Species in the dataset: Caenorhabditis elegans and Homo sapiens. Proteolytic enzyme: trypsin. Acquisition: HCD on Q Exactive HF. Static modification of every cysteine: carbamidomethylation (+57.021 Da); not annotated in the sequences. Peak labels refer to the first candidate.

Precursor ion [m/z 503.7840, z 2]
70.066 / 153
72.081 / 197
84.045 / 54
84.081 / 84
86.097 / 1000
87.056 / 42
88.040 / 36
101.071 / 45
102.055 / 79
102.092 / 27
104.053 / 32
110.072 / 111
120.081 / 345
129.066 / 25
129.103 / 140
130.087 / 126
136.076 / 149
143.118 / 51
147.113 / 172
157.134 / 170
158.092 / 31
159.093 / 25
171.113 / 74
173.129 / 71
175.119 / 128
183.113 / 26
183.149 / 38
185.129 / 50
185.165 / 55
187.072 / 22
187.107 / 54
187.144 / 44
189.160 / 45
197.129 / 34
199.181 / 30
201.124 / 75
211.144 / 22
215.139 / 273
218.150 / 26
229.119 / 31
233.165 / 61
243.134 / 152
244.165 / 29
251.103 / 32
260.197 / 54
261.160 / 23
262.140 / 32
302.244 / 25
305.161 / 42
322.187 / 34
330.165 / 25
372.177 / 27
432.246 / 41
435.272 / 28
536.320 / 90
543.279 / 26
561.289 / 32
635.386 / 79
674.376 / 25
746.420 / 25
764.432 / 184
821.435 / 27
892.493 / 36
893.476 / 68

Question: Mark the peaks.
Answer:
175.12  y1 +R
322.19  y2 +F
435.27  y3 +L
536.32  y4 +T
635.39  y5 +V
764.43  y6 +E
893.48  y7 +E
243.13  b2 +LE
372.18  b3 +E
158.09  y1-NH3
305.16  y2-NH3
746.42  y6-H2O
215.14  a2
173.13  internal VT-CO
183.11  internal VT-H2O
201.12  internal VT
229.12  internal EV
233.17  internal LF-CO
261.16  internal LF
330.17  internal EVT
72.08  immonium V
84.05  immonium E-H2O
86.10  immonium L/I
102.06  immonium E
120.08  immonium F

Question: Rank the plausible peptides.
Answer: LEEVTLFR
Reliability: confident, 99%

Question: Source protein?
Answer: TransThyretin-Related family domain (CELE_F17E9.3, O61523, Caenorhabditis elegans), residues 60 to 67.

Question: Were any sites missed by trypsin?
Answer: None present.

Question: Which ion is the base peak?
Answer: The peak at m/z 86.097 belongs to immonium L/I, i.e. the immonium ion of leucine or isoleucine.

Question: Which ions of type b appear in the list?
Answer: b2 and b3.